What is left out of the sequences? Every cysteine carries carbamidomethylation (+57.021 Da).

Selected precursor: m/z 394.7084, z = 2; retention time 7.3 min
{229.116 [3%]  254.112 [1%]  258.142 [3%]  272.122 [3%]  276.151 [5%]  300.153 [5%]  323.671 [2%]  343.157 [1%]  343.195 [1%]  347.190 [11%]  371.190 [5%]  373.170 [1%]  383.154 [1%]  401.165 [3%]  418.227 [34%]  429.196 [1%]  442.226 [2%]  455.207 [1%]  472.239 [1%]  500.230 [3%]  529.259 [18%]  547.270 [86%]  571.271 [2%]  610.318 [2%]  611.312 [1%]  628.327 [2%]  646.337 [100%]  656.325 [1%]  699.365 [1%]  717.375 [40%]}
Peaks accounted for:
276.151 y2+
347.190 y3+
418.227 y4+
547.270 y5+
646.337 y6+
323.671 y6++
717.375 y7+
371.190 b4+
442.226 b5+
258.142 y2-H2O+
529.259 y5-H2O+
628.327 y6-H2O+
699.365 y7-H2O+
343.195 a4+
229.116 int VE
254.112 int EAA-H2O
272.122 int EAA
300.153 int AVE
401.165 int EAAE
Leading candidate: AAVEAAEK, probability 99%
Modifications: none; Formula: C33H57N9O13; Calculated mass: 787.4076 Da; Precursor mass error: -6.8 ppm; Explained intensity: 95%; Bonds covered: 6 of 7; Protein: Tapemeasure protein (22, Q9B099); Position in protein: 27-34

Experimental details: Source species: Mycobacterium phage Bxb1. Recorded for this sample: material: purified phage particles; extract: SDS lysate, S-trap tryptic digest. Digestion of the proteins employed trypsin. Instrument | timsTOF Pro 2.